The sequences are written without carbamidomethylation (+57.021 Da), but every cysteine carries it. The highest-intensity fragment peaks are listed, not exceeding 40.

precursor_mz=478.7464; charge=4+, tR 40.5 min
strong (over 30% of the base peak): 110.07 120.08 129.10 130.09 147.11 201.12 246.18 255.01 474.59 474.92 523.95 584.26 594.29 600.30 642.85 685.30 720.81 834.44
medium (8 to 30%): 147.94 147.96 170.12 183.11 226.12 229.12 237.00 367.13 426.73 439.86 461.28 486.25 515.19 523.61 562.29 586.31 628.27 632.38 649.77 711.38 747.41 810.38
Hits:
#1 LDDFHLSIHSDMAAIVK, firm
Error: +0.2 ppm | Matched intensity: 61% | Backbone bonds with an ion: 12 of 16 | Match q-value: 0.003 | Source protein: Segment polarity protein dishevelled homolog DVL-3 (DVL3, Q92997) | Observed mass: 1910.956 Da
Peak assignments:
147.11	y1 +K
246.18	y2 +V
632.38	y6
747.41	y7 +D
834.44	y8 +S
486.25	y9^2+ +H
586.31	y11^2+ +SI
642.85	y12^2+ +L
711.38	y13^2+ +H
474.59	y13^3+
523.61	y14^3+ +F
600.30	y16^3+ +DD
229.12	b2 +LD
628.27	b5 +DFH
129.10	y1-H2O
130.09	y1-NH3
810.38	b7-H2O
201.12	a2
515.19	int(DDFH)
110.07	imm H
120.08	imm F
474.92	y13^3+ M+1
523.95	y14^3+ M+1

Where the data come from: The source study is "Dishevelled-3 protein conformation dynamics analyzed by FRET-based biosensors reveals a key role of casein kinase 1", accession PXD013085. The sample was taken from Homo sapiens. Sample details: strain: HEK293; material: immunoprecipitated FLAG-DVL3 gel band from cells; genotype: FLAG-DVL3 overexpression; extract: TiO2 phosphopeptide enrichment; method: nanoLC-MS/MS DDA HCD, 65 min gradient. Cleavage enzyme: trypsin. Peptide fragmentation: HCD.